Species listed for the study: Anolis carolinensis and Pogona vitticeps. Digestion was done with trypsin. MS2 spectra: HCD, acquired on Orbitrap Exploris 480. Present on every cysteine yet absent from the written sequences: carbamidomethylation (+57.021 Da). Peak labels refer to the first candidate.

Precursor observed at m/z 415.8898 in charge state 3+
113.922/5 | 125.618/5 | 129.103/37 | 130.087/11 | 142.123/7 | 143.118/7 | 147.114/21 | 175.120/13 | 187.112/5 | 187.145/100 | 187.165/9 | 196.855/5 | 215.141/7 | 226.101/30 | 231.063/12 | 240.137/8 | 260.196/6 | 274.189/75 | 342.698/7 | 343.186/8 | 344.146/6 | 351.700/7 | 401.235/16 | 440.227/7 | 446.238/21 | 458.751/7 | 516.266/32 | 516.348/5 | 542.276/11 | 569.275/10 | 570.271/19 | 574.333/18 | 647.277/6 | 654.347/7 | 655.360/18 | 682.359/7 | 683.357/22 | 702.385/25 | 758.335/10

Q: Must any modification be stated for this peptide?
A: Nope.

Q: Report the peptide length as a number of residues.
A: Residues: 11.

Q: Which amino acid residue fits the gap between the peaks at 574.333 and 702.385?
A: The difference is 128.052, which corresponds to glutamine (Q), residue mass 128.059.

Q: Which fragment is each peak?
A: 175.120 -> y1; 274.189 -> y2; 446.238 -> y4; 574.333 -> y5; 702.385 -> y6; 351.700 -> y6^2; 401.235 -> y7^2; 458.751 -> y8^2; 516.266 -> y9^2; 215.141 -> b2; 342.698 -> y6-H2O^2; 343.186 -> y6-NH3^2; 187.145 -> a2; 231.063 -> int. DD; 344.146 -> int. IDD

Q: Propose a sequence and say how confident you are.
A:
1. TIDDVQKGDVR [99%]